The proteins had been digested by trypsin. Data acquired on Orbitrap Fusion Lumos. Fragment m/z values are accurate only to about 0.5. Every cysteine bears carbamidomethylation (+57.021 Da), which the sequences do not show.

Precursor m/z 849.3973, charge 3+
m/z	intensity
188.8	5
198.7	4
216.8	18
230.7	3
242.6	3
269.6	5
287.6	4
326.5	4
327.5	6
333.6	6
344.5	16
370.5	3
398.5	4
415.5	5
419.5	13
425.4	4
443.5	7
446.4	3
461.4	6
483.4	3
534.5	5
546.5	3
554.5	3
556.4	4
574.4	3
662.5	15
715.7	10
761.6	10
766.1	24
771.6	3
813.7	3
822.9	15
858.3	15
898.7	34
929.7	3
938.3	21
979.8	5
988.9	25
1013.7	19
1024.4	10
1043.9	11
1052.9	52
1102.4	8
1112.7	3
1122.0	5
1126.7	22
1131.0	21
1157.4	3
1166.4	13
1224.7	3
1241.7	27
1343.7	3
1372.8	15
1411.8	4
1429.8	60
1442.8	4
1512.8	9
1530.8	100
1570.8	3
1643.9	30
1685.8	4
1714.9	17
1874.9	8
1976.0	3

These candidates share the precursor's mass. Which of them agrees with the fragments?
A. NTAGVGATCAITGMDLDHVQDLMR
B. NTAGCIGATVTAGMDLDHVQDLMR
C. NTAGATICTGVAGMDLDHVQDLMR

Option A. b and y ions matched to peaks: 29 for A, 16 for B and 17 for C.

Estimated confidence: secure
Identified fragments: y13 (1530.8), y12 (1429.8), y19(2+) (1052.9), y7 (898.7), y14 (1643.9), y10 (1241.7), y17(2+) (988.9), y13(2+) (766.1), y9 (1126.7), y21(2+) (1131.0), y16(2+) (938.3), y8 (1013.7), y15 (1714.9), b4 (344.5), y14(2+) (822.9), y5 (662.5), y15(2+) (858.3), y11 (1372.8), y22(2+) (1166.4), y3 (419.5), y19-18(2+) (1043.9), y12(2+) (715.7), y6 (761.6), y18(2+) (1024.4), y13-18 (1512.8), y20(2+) (1102.4), y16 (1874.9), b5 (443.5), y4 (534.5), y17-18(2+) (979.8), b5-18 (425.4), y12-18 (1411.8), y10-17 (1224.7), y17 (1976.0), y14-18(2+) (813.7), b7-17 (554.5), b6-17 (483.4), y22-18(2+) (1157.4)